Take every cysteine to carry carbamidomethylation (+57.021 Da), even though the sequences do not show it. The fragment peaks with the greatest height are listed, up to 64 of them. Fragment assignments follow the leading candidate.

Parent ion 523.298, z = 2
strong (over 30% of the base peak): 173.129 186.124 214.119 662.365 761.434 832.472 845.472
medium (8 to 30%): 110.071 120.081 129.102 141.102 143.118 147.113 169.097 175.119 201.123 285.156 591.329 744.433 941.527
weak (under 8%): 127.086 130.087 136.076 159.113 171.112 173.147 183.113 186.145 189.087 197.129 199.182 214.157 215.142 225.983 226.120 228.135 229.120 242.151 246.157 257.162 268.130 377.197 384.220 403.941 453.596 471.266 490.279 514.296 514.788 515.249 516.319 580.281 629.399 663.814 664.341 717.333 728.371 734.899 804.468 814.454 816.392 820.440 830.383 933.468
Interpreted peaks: 175.119 = y1 +R; 246.157 = y2 +A; 377.197 = y3 +M; 490.279 = y4 +L; 591.329 = y5 +T; 662.365 = y6 +A; 761.434 = y7 +V; 832.472 = y8 +A; 214.119 = b2 +NV; 285.156 = b3 +A; 384.220 = b4 +V; 814.454 = y8-H2O; 268.130 = b3-NH3; 186.124 = a2; 257.162 = a3; 143.118 = internal VA-CO; 171.112 = internal VA; 242.151 = internal AVA
Best match: NVAVATLMAR (99%)
Chemical formula: C44H80N14O13S | Monoisotopic mass: 1044.5750 Da | Explained intensity: 57% | Cleavages seen: 8 of 9 | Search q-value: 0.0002

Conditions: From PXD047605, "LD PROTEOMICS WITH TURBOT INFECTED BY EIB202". The biological material was derived from Scophthalmus maximus. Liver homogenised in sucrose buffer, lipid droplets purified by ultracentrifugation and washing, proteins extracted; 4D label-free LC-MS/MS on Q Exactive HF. Proteins were subjected to digestion with trypsin. Measured on Q Exactive HF (HCD).